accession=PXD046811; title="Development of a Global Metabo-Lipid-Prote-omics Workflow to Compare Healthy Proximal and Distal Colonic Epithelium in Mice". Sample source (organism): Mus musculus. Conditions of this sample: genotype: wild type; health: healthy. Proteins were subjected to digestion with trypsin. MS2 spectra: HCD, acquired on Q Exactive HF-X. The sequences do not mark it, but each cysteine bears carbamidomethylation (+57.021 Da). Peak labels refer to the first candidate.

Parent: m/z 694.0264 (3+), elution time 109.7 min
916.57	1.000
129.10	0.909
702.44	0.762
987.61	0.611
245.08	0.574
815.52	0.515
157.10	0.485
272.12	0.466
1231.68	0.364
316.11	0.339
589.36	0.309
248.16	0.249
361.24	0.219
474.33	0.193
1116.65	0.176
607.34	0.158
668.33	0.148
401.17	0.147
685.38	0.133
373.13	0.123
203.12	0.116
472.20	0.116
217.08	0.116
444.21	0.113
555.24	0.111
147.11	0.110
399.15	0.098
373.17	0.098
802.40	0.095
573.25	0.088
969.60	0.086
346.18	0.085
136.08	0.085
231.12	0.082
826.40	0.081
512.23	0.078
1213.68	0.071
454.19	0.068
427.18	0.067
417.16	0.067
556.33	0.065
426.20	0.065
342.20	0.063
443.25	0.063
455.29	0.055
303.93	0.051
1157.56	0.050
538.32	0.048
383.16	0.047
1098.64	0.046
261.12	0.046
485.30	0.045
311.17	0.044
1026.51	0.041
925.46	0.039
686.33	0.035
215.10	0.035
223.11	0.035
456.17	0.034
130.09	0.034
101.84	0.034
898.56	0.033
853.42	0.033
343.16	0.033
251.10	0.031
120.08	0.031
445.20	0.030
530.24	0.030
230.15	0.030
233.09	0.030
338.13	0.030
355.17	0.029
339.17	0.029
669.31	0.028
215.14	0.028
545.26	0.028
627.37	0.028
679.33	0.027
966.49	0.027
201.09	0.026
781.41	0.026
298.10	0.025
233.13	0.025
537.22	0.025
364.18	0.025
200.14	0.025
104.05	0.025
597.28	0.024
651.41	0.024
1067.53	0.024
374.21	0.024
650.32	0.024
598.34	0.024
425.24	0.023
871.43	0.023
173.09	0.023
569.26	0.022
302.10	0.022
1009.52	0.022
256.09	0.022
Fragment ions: 147.11 y1 +K; 248.16 y2 +T; 1067.53 y9; 802.40 y13^2; 251.10 b2 +YS; 364.18 b3 +L; 129.10 y1-18; 130.09 y1-17; 230.15 y2-18; 233.09 b2-18; 346.18 b3-18; 223.11 a2; 104.05 M immonium; 136.08 Y immonium
Peptide: YSLLPYLYTLMHEAHTK, probability 0.90
Modifications: none | Chemical formula: C98H146N22O26S | Share of listed intensity explained: 15% | Bond coverage: 6 of 16 | Source protein: Sucrase-isomaltase, intestinal (Mgam2-ps, A0A571BDS5) | Residues: 1574-1590 | Taxon: Mus musculus | Measured neutral mass: 2079.057 Da
Another precursor seems to contribute: GVDEATIIDILTK/2 at m/z 694.39, with 157.10 b2; 272.12 b3; 361.24 y3; 401.17 b4; 472.20 b5; 474.33 y4; 573.25 b6; 589.36 y5; 686.33 b7; 702.44 y6; 815.52 y7; 916.57 y8; 987.61 y9; 1116.65 y10; 1231.68 y11